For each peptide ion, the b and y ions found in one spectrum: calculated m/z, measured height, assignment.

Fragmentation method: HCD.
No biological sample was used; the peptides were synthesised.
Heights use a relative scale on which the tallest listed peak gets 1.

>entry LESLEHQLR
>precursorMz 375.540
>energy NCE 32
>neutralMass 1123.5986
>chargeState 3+
#mass/charge|I(rel)|Ion
175.119|0.46|y1
243.134|0.17|b2
277.164|0.73|y4(2+)
288.203|0.33|y2
330.166|0.04|b3
341.685|0.13|y5(2+)
398.227|0.15|y6(2+)
416.262|0.70|y3
441.743|0.25|y7(2+)
506.265|0.03|y8(2+)
553.320|1.00|y4
682.363|0.72|y5
795.447|0.12|y6
882.479|0.04|y7
END

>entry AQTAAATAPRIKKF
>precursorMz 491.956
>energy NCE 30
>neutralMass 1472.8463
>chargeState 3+
#mass/charge|I(rel)|Ion
200.103|0.35|b2
301.151|0.06|b3
430.279|0.02|y7(2+)
516.322|0.14|y9(2+)
551.840|0.27|y10(2+)
587.359|0.35|y11(2+)
637.883|1.00|y12(2+)
859.551|0.09|y7
1031.636|0.05|y9
1102.673|0.04|y10
END

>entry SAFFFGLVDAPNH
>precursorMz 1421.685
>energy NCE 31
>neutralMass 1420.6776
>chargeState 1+
#mass/charge|I(rel)|Ion
156.077|0.39|y1
270.120|0.16|y2
306.145|0.22|b3
367.172|1.00|y3
438.210|0.67|y4
453.213|0.11|b4
553.237|0.34|y5
600.282|0.05|b5
652.305|0.20|y6
657.303|0.14|b6
765.389|0.07|y7
770.387|0.20|b7
822.410|0.18|y8
869.456|0.06|b8
969.479|0.08|y9
984.483|0.07|b9
1055.520|0.05|b10
1116.547|0.05|y10
1263.616|0.03|y11
END

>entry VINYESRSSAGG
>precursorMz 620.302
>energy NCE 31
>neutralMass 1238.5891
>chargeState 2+
#mass/charge|I(rel)|Ion
133.061|0.07|y2
204.098|0.04|y3
213.160|0.35|b2
327.203|0.20|b3
457.204|0.02|y9(2+)
490.266|0.02|b4
514.226|0.02|y10(2+)
534.263|0.03|y6
570.768|0.02|y11(2+)
621.295|0.23|y7
750.338|0.36|y8
862.442|0.01|b7
913.401|0.35|y9
949.474|0.02|b8
1027.444|1.00|y10
1036.506|0.04|b9
1107.543|0.02|b10
1140.528|0.06|y11
END

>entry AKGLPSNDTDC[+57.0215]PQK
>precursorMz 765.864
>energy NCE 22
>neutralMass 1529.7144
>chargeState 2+
#mass/charge|I(rel)|Ion
200.139|0.08|b2
370.245|0.42|b4
532.255|0.25|y4
581.246|0.08|y10(2+)
748.329|0.17|y6
999.474|0.25|b10
1161.484|1.00|y10
1331.590|0.17|y12
END

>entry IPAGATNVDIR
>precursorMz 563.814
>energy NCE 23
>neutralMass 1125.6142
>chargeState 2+
#mass/charge|I(rel)|Ion
211.144|0.08|b2
282.181|0.04|b3
288.203|0.42|y2
339.203|0.02|b4
410.240|0.03|b5
458.746|0.02|y9(2+)
507.272|1.00|y10(2+)
616.341|0.02|y5
717.389|0.06|y6
788.426|0.03|y7
839.426|0.30|b9
845.448|0.11|y8
916.485|0.19|y9
1013.537|0.05|y10
END

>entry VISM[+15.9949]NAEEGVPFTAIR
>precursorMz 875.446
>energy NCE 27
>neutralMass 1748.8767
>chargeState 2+
#mass/charge|I(rel)|Ion
175.119|0.06|y1
213.160|0.05|b2
288.203|0.03|y2
300.192|0.03|b3
359.240|0.06|y3
447.227|0.02|b4
460.288|0.05|y4
561.270|0.03|b5
607.356|0.02|y5
632.307|0.05|b6
704.409|1.00|y6
761.350|0.04|b7
769.369|0.04|y14(2+)
803.477|0.06|y7
860.499|0.28|y8
890.392|0.02|b8
947.414|0.05|b9
989.541|0.23|y9
1046.482|0.05|b10
1118.584|0.26|y10
1189.621|0.12|y11
1303.664|0.12|y12
1537.732|0.06|y14
END

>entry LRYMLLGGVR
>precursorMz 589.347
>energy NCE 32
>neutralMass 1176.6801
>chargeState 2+
#mass/charge|I(rel)|Ion
175.119|0.87|y1
270.192|0.31|b2
388.230|0.26|y4
501.314|0.25|y5
532.805|0.12|y9(2+)
564.296|0.09|b4
614.398|0.26|y6
677.380|0.17|b5
745.439|0.27|y7
790.464|0.20|b6
847.486|0.12|b7
904.507|0.38|b8
908.502|1.00|y8
1003.576|0.26|b9
END

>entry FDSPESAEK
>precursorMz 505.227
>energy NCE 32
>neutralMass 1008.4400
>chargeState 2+
#mass/charge|I(rel)|Ion
147.113|0.10|y1
263.103|0.85|b2
276.155|0.07|y2
330.664|0.37|y6(2+)
347.193|0.10|y3
350.135|0.10|b3
374.180|0.13|y7(2+)
434.225|0.34|y4
563.267|0.20|y5
660.320|0.83|y6
747.352|1.00|y7
862.379|0.49|y8
END

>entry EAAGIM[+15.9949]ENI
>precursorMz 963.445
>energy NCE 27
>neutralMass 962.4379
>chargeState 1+
#mass/charge|I(rel)|Ion
246.145|0.10|y2
329.146|0.24|b4
375.187|0.08|y3
442.230|0.29|b5
522.223|1.00|y4
589.265|0.46|b6
635.307|0.10|y5
692.328|0.08|y6
718.308|0.33|b7
763.365|0.40|y7
832.351|0.21|b8
END

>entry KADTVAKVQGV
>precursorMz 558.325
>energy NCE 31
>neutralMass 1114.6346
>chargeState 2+
#mass/charge|I(rel)|Ion
200.139|0.57|b2
303.166|0.57|y3
315.166|0.57|b3
407.245|0.14|b8(2+)
471.274|0.43|b9(2+)
499.785|0.14|b10(2+)
515.282|0.71|b5
530.330|0.43|y5
586.320|1.00|b6
601.367|0.86|y6
700.435|0.43|y7
714.414|0.57|b7
801.483|0.43|y8
813.483|0.71|b8
916.510|0.86|y9
987.547|0.86|y10
END

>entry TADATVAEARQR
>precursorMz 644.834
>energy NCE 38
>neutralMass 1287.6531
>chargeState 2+
#mass/charge|I(rel)|Ion
173.092|0.31|b2
175.119|0.24|y1
288.119|0.55|b3
303.178|0.09|y2
359.156|0.12|b4
365.701|0.06|y6(2+)
415.236|0.08|y7(2+)
459.279|0.02|y3
460.204|0.06|b5
465.759|0.09|y8(2+)
501.278|1.00|y9(2+)
530.316|0.13|y4
558.791|0.16|y10(2+)
594.310|0.11|y11(2+)
659.358|0.06|y5
730.395|0.18|y6
829.464|0.10|y7
930.512|0.10|y8
986.490|0.05|b10
1001.549|0.04|y9
1114.549|0.02|b11
1116.576|0.05|y10
END